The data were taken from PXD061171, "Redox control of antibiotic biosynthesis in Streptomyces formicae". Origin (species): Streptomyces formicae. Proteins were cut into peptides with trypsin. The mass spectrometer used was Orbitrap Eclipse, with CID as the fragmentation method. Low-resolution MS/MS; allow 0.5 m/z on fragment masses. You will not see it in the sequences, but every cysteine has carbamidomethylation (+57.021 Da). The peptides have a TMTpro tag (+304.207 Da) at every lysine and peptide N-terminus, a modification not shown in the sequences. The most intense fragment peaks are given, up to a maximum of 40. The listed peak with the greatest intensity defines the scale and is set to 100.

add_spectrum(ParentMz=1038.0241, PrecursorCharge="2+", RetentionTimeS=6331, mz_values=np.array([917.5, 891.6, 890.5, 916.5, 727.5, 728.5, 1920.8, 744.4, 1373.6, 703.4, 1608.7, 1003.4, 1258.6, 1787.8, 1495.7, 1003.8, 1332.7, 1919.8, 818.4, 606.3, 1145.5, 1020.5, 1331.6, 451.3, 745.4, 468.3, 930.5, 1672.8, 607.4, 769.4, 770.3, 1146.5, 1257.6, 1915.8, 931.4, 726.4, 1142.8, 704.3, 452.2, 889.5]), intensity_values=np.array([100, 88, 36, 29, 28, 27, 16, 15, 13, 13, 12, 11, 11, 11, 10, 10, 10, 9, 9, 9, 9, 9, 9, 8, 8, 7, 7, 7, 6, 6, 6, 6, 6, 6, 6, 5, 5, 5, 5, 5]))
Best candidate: YLYWLVDDIADDNR (prob. 90%)
Calculated mass: 2074.0332 Da
Precursor mass error: +0.2 ppm
Explained intensity: 17%
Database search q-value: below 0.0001
Protein's organism: Streptomyces formicae
Observed mass: 2074.034 Da
Order not fixed by the main ion series: L2-Y3, L5-V6, I9-R14
Peak assignments:
* 703.4 = y6
* 818.4 = y7
* 1145.5 = y10
* 1331.6 = y11
* 468.3 = b1
* 744.4 = b3
* 930.5 = b4
* 1142.8 = b6
* 1257.6 = b7
* 726.4 = b3-H2O
* 704.3 = y6 isotope
* 745.4 = b3 isotope
* 1146.5 = y10 isotope